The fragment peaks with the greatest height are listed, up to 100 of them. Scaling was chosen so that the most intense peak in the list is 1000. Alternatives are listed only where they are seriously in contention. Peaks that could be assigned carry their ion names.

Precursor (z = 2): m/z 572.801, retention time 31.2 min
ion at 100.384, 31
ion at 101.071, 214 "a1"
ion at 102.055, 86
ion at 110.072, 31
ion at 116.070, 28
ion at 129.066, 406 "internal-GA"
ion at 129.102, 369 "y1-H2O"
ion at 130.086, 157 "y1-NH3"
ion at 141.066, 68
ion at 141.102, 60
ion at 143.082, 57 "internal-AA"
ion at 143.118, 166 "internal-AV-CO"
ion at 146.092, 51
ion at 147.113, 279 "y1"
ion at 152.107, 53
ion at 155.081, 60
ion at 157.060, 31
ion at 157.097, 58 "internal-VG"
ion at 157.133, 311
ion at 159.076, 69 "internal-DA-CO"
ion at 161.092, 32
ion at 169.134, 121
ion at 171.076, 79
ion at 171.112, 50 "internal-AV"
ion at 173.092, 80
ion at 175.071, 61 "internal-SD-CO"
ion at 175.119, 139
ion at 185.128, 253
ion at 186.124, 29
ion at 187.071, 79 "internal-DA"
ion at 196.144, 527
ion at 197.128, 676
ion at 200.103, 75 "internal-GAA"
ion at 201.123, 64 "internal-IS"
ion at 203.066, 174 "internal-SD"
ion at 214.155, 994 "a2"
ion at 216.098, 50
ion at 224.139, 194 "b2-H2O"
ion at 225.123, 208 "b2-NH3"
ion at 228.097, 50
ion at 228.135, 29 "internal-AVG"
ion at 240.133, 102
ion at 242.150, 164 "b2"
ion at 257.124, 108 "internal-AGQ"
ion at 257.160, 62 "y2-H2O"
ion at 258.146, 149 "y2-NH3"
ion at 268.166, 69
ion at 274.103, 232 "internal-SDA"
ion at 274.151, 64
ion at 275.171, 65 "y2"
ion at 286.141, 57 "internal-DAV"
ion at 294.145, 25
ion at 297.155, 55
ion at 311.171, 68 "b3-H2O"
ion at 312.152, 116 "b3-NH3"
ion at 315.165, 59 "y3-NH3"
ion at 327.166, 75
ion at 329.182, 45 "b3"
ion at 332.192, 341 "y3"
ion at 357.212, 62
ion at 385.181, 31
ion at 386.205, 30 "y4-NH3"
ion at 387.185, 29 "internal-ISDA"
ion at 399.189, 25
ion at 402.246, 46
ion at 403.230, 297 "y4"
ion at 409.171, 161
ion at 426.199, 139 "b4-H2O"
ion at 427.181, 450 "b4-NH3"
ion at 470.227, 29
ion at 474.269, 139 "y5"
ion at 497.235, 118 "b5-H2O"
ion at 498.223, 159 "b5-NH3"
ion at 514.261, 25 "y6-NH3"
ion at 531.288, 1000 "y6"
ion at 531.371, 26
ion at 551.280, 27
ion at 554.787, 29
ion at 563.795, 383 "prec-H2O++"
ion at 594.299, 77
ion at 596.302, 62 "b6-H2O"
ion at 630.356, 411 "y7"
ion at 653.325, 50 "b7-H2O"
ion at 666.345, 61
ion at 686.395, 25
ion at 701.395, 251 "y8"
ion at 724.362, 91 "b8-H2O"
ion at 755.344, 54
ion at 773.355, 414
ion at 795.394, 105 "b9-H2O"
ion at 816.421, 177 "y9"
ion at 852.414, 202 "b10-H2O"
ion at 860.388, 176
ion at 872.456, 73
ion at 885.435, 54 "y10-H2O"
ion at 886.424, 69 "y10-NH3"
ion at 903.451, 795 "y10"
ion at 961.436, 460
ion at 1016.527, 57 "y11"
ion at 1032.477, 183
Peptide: QISDAVGAAGQK [99%]
Monoisotopic mass: 1143.5884 Da | Backbone bonds with an ion: 11 of 11 | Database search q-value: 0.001

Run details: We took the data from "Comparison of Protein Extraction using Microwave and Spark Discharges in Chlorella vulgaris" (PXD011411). Derived from Chlorella vulgaris. Recorded for this sample: material: whole cells; treatment: spark discharge; extract: pellet; time: directly processed. The protease here was trypsin. Run on Q Exactive, fragmented with HCD.